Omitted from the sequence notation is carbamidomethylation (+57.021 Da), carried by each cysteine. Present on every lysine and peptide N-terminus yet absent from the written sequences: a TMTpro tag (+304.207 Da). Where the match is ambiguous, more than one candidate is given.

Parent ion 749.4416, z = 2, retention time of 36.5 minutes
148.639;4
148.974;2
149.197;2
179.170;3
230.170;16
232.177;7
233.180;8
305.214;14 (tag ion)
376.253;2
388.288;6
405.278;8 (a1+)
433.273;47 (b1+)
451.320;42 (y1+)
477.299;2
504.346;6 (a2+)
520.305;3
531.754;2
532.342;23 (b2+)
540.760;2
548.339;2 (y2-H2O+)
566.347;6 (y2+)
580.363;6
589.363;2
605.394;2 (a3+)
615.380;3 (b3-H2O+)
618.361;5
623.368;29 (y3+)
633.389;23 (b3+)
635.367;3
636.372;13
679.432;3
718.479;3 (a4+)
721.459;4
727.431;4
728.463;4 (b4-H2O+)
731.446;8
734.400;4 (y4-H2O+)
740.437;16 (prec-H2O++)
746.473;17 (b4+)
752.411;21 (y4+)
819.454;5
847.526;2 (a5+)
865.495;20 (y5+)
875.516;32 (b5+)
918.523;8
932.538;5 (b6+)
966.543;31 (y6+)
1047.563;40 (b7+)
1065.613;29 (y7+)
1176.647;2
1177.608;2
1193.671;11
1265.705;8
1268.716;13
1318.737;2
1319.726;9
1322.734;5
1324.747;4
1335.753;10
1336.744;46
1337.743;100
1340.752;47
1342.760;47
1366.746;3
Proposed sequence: QVTLEGDK 99%
Formula: C53[13C]14H114N12[15N]4O21 | Cleavages seen: 7 of 7 | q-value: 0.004 | Peptide ends: one end was not made by the enzyme | Order taken from the database: none

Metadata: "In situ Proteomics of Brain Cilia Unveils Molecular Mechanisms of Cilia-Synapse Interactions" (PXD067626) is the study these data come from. Sample organism: Mus musculus. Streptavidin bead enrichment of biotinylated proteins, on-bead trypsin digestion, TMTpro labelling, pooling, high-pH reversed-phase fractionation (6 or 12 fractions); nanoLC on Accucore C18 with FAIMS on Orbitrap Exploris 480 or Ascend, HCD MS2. Experimental condition: extract: streptavidin-enriched biotinylated proteins; fraction: fraction 4. The sample was digested using trypsin. Fragmentation used: HCD.